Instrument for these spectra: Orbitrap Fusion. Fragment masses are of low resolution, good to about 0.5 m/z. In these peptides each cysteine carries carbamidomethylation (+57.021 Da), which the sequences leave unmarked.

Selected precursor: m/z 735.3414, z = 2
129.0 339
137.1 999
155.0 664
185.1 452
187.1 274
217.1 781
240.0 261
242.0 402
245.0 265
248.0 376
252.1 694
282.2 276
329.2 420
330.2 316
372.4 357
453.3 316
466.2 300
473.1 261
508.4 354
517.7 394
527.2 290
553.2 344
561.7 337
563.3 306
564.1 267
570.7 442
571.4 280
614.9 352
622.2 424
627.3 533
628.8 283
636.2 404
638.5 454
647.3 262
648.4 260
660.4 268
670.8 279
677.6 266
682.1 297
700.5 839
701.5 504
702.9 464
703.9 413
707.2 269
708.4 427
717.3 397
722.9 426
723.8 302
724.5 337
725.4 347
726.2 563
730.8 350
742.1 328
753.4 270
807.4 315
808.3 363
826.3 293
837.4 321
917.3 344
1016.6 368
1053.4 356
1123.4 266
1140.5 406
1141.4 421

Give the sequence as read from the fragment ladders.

The precursor, m/z 735.3414 with charge state 2+, has neutral mass 1468.668 Da.

y ions read from the C-terminal end; the starting point is water plus a proton (19.018):
y(n) 155.0: +136.0 = residues not identified by this step
y(n) 242.0: +87.0 = S
y(n) 329.2: +87.2 = S
y(n) 466.2: +137.0 = H
y(n) 553.2: +87.0 = S
y(n) 700.5: +147.3 = F
y(n) 837.4: +136.9 = H
y(n) 1053.4: +216.0 = a gap that could be D + T, or E + S
y(n) 1140.5: +87.1 = S
Taking the last y ion from MH+ leaves 329.2 = residues not identified by this step

Take a proton (1.007) as the start and read the b series from the N-terminus:
b2 217.1: +216.1 = a gap that could be D + T, or E + S
b(n) 917.3: +700.2 = residues not identified by this step
b(n) 1141.4: +224.1 = a gap that could be H + S
From the end of the b ladder to the whole peptide (MH+, less water): 310.3 = a gap that could be F + Y, or M(+15.99) + Y

The complement of y 1140.5 lies 113.1 from b 217.1: L/I

So far the sequence reads <216.1>LS<216.0>HFSHSS<136.0>, with masses in place of the unread parts. Read L as L or I.

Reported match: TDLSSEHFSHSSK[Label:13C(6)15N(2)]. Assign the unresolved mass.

- TD: calculated 216.075, observed 216.1
- SE: calculated 216.075, observed 216.0
- K[Label:13C(6)15N(2)]: calculated 136.109, observed 136.0
The whole peptide comes to 1468.667 Da, against 1468.668 measured.

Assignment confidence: 0.99
Peaks accounted for:
137.1: y1-H2O
700.5: y6
217.1: b2
155.0: y1
726.2: precursor-H2O^2
627.3: y11^2
701.5: y6 iso1
570.7: y10^2
1141.4: b10
329.2: y3
1140.5: y10
242.0: y2
1053.4: y9
917.3: b8
553.2: y5
837.4: y7
466.2: y4
527.2: y9^2
1123.4: b10-H2O or y10-NH3